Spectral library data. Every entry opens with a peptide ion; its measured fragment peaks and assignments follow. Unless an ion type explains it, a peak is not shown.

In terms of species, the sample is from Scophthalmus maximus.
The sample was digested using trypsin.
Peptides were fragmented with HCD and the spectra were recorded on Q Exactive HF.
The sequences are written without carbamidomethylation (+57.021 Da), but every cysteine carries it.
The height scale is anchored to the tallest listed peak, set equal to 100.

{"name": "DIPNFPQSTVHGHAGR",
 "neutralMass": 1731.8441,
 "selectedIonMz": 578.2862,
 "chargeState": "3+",
 "peaks": [[110.071, 79, "immonium H"], [120.081, 53, "immonium F"], [175.119, 19, "y1"], [201.123, 57, "a2"], [211.108, 10, "b2-18"], [359.171, 19, "internal PNF"], [497.252, 13, "y5"], [502.252, 56, "y14(3+)"], [573.791, 100, "y11(2+)"], [634.315, 15, "y6"], [704.345, 10, "y13(2+)"], [752.873, 31, "y14(2+)"], [921.451, 15, "y9"], [1049.518, 10, "y10"], [1146.563, 15, "y11"]]}
Probability correct: 0.99

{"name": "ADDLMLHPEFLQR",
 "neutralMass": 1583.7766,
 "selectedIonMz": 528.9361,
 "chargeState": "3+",
 "peaks": [[110.071, 42, "immonium H"], [120.081, 55, "immonium F"], [159.076, 18, "a2"], [175.119, 15, "y1"], [187.071, 21, "b2"], [302.098, 17, "b3"], [344.144, 7, "internal DDL"], [360.159, 9, "internal DLM"], [382.193, 12, "internal MLH"], [395.217, 8, "y6(2+)"], [454.740, 6, "y7-18(2+)"], [463.747, 22, "y7(2+)"], [520.288, 14, "y8(2+)"], [642.349, 15, "y10(2+)"], [675.344, 7, "y5-17"], [699.860, 20, "y11(2+)"], [757.370, 20, "y12(2+)"], [789.425, 100, "y6"], [926.480, 19, "y7"], [1039.570, 7, "y8"]]}
Probability correct: 0.90

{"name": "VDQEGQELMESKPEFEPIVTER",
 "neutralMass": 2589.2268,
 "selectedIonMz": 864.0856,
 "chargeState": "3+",
 "peaks": [[120.081, 16, "immonium F"], [175.119, 16, "y1"], [187.108, 13, "a2"], [215.102, 16, "b2"], [216.134, 13, "internal SK"], [230.112, 13, "internal QE-28"], [244.093, 18, "internal DQ"], [258.108, 10, "internal QE"], [315.131, 15, "internal QEG"], [343.160, 30, "b3"], [357.710, 11, "y6(2+)"], [472.206, 16, "b4"], [608.815, 16, "y10(2+)"], [672.869, 12, "y11(2+)"], [714.415, 47, "y6"], [716.380, 32, "y12(2+)"], [780.892, 13, "y13(2+)"], [786.333, 16, "b7"], [846.419, 33, "y14(2+)"], [902.960, 30, "y15(2+)"], [967.477, 35, "y16(2+)"], [990.535, 13, "y8"], [1031.493, 15, "y17(2+)"], [1060.030, 68, "y18(2+)"], [1115.522, 11, "y19-18(2+)"], [1124.549, 39, "y19(2+)"], [1180.056, 15, "y20-17(2+)"], [1216.623, 100, "y10"], [1246.085, 28, "y21(2+)"]]}
Probability correct: 0.99

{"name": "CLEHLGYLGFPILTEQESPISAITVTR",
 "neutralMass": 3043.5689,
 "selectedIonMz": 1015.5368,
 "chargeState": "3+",
 "peaks": [[110.071, 16, "immonium H"], [120.081, 43, "immonium F"], [136.075, 16, "immonium Y"], [173.129, 9, "internal IS-28"], [175.119, 12, "y1"], [183.149, 26, "internal PI-28"], [201.124, 14, "internal IS"], [211.144, 17, "internal PI"], [240.099, 8, "internal EQ-18"], [258.108, 11, "internal EQ"], [276.166, 18, "y2"], [324.228, 12, "internal PIL"], [375.230, 13, "y3"], [476.283, 23, "y4"], [479.290, 8, "y9(2+)"], [589.367, 11, "y5"], [595.786, 8, "b10(2+)"], [642.352, 8, "y12-18(2+)"], [644.313, 20, "b11(2+)"], [653.302, 13, "b5"], [660.402, 12, "y6"], [747.437, 28, "y7"], [873.392, 15, "b7"], [928.006, 8, "y17(2+)"], [928.503, 11, "y17(2+)+i"], [957.574, 100, "y9"], [986.478, 22, "b8"], [1043.498, 26, "b9"], [1044.610, 66, "y10"], [1162.572, 15, "a10"], [1173.650, 46, "y11"], [1190.567, 79, "b10"], [1284.669, 10, "y12-17"], [1301.704, 35, "y12"], [1400.713, 25, "b12"], [1430.745, 22, "y13"], [1513.774, 19, "b13"], [1531.797, 27, "y14"]]}
Probability correct: 0.90

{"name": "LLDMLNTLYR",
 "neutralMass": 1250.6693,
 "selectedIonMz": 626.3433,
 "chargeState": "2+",
 "peaks": [[136.075, 10, "immonium Y"], [175.119, 8, "y1"], [187.146, 4, "internal TL-28"], [199.181, 64, "a2"], [200.140, 3, "internal LN-28"], [201.123, 3, "internal LD-28"], [215.139, 4, "internal TL"], [219.081, 4, "internal DM-28"], [227.175, 21, "b2"], [228.135, 4, "internal LN"], [229.119, 3, "internal LD"], [247.076, 3, "internal DM"], [338.182, 7, "y2"], [342.202, 26, "b3"], [360.159, 5, "internal LDM"], [451.266, 3, "y3"], [473.241, 4, "b4"], [552.316, 10, "y4"], [649.331, 3, "y5-17"], [666.357, 33, "y5"], [779.440, 28, "y6"], [910.477, 23, "y7"], [1025.509, 100, "y8"], [1138.591, 12, "y9"]]}
Probability correct: 0.99

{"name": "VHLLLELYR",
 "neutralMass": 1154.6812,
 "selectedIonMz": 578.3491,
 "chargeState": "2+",
 "peaks": [[110.071, 30, "immonium H"], [136.076, 7, "immonium Y"], [175.119, 10, "y1"], [209.140, 15, "a2"], [223.155, 7, "internal HL-28"], [237.135, 71, "b2"], [251.150, 12, "internal HL"], [350.218, 29, "b3"], [451.266, 5, "y3"], [463.303, 4, "b4"], [528.813, 42, "y8(2+)"], [580.307, 8, "y4"], [693.391, 24, "y5"], [806.478, 54, "y6"], [919.560, 100, "y7"]]}
Probability correct: 0.99